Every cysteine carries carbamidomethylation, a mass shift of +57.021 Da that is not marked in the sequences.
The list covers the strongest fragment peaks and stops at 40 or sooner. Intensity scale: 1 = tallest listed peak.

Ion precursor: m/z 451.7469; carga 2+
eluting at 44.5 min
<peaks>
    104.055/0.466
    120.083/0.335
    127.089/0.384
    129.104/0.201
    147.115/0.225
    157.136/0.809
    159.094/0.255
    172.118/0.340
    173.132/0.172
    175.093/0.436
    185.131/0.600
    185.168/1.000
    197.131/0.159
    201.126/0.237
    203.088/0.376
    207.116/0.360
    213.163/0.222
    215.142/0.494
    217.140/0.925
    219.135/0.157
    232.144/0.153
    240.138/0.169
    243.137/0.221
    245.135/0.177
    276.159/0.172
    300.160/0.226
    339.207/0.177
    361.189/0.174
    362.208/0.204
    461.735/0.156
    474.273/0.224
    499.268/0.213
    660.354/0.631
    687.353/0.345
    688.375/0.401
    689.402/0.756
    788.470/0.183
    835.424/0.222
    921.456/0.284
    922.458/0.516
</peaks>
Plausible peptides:
* LEWIEGR - 98%
Modified residues: none | Elemental formula: C41H63N11O12 | Calculated mass: 901.4658 Da | Error: +14.9 ppm | Share of listed intensity explained: 16% | Neutral mass: 901.479 Da | Stretches of unproven order: L1-E2, G6-R7
Ion assignments:
<peaks>
    104.055/0.466 (?)
    120.083/0.335 (?)
    127.089/0.384 (?)
    129.104/0.201 (?)
    147.115/0.225 (?)
    157.136/0.809 (?)
    159.094/0.255 (imm(W))
    172.118/0.340 (?)
    173.132/0.172 (?)
    175.093/0.436 (?)
    185.131/0.600 (?)
    185.168/1.000 (?)
    197.131/0.159 (?)
    201.126/0.237 (?)
    203.088/0.376 (?)
    207.116/0.360 (?)
    213.163/0.222 (?)
    215.142/0.494 (a_2)
    217.140/0.925 (?)
    219.135/0.157 (?)
    232.144/0.153 (y_2)
    240.138/0.169 (?)
    243.137/0.221 (b_2)
    245.135/0.177 (?)
    276.159/0.172 (?)
    300.160/0.226 (?)
    339.207/0.177 (?)
    361.189/0.174 (y_3)
    362.208/0.204 (?)
    461.735/0.156 (?)
    474.273/0.224 (y_4)
    499.268/0.213 (?)
    660.354/0.631 (y_5)
    687.353/0.345 (?)
    688.375/0.401 (?)
    689.402/0.756 (?)
    788.470/0.183 (?)
    835.424/0.222 (?)
    921.456/0.284 (?)
    922.458/0.516 (?)
</peaks>
Further peaks fit a co-eluting peptide: IAMLSFSTHGSAK [z=3] - y_1 147.115, b_2 185.131, y_4 362.208, y_5 499.268, y_7 687.353, y_9 921.456

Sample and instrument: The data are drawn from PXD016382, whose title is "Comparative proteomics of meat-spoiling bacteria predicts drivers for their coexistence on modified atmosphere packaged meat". Conditions of this sample: material: bacterial cells; medium: meat simulation medium; time: exponential growth phase. The proteins underwent trypsin digestion. Recorded with HCD fragmentation (instrument: Q Exactive HF-X).